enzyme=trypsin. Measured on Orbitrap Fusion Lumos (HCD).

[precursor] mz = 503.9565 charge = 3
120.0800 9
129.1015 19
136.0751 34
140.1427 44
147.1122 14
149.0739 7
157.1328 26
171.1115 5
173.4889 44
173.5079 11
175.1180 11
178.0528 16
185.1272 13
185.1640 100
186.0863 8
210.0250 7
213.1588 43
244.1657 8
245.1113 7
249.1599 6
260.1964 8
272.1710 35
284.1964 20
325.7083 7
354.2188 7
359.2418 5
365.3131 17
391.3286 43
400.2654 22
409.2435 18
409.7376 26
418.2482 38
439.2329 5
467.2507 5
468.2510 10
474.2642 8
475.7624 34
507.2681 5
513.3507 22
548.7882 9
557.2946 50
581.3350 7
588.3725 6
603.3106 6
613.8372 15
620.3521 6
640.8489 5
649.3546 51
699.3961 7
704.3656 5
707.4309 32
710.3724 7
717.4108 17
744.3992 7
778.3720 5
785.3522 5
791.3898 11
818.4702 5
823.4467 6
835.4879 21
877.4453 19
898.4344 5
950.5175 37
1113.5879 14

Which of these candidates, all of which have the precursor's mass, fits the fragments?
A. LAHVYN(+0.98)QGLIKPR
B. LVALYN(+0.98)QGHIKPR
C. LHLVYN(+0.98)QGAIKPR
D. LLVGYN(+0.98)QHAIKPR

LVALYN(+0.98)QGHIKPR, choice B. For the b and y ions, the match counts are 5 for A, 17 for B, 4 for C and 4 for D.

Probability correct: 99%
Fragment matches: 136.0751 [immonium Y] | 157.1328 [internal AL-CO] | 171.1115 [internal VA] | 175.1180 [y1] | 185.1272 [internal AL] | 185.1640 [a2] | 186.0863 [internal QG] | 213.1588 [b2] | 272.1710 [y2] | 284.1964 [b3] | 325.7083 [y5++] | 354.2188 [y6++] | 400.2654 [y3] | 409.7376 [y7-NH3++] | 418.2482 [y7++] | 467.2507 [y8-NH3++] | 475.7624 [y8++] | 513.3507 [y4] | 557.2946 [y9++] | 613.8372 [y10++] | 649.3546 [y11++] | 707.4309 [y6] | 818.4702 [y7-NH3] | 835.4879 [y7] | 950.5175 [y8] | 1113.5879 [y9]